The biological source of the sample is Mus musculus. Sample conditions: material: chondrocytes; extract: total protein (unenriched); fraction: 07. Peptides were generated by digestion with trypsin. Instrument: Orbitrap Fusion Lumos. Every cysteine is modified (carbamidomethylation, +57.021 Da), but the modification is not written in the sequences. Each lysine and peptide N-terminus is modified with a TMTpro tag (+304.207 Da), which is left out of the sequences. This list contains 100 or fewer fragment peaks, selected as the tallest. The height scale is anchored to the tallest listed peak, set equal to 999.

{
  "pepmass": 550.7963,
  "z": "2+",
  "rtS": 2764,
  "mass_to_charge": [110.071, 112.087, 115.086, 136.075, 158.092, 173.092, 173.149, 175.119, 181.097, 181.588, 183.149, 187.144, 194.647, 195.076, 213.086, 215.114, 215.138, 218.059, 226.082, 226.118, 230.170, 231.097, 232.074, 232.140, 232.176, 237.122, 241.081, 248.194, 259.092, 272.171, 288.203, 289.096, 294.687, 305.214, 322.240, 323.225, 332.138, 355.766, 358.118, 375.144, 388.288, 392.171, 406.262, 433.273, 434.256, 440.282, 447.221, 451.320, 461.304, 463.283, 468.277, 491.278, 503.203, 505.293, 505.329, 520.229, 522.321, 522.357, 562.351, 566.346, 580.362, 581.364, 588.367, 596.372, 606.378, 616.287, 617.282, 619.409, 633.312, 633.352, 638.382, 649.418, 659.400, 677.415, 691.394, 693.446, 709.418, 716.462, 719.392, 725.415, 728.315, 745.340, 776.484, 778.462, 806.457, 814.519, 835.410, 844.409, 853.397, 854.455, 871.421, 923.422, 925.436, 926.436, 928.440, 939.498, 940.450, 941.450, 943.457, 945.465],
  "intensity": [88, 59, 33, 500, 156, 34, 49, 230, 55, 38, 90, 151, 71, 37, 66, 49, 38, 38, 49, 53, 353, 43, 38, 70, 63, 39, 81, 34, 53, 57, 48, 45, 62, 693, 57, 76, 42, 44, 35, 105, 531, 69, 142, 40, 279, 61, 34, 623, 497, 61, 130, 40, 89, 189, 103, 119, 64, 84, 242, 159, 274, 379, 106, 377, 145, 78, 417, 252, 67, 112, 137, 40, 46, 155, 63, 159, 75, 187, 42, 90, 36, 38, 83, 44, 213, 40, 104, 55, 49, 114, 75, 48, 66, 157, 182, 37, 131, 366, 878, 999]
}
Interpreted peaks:
- 175.119: y1 +R
- 232.140: y2 +G
- 392.171: y3 +C
- 520.229: y5 +GA
- 633.312: y6 +L
- 468.277: b1 +Y
- 581.364: b2 +L
- 638.382: b3 +G
- 709.418: b4 +A
- 158.092: y1-NH3
- 215.114: y2-NH3
- 375.144: y3-NH3
- 503.203: y5-NH3
- 616.287: y6-NH3
- 440.282: a1
- 112.087: immonium R-NH3
- 136.075: immonium Y
- 305.214: whole tag
Likeliest peptide: YLGACGR (0.98)
Theoretical neutral mass: 1099.5769 Da; Explained intensity: 21%; Bond coverage: 6 of 6; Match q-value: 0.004; Protein's organism: Mus musculus; Order not shown by the fragments: none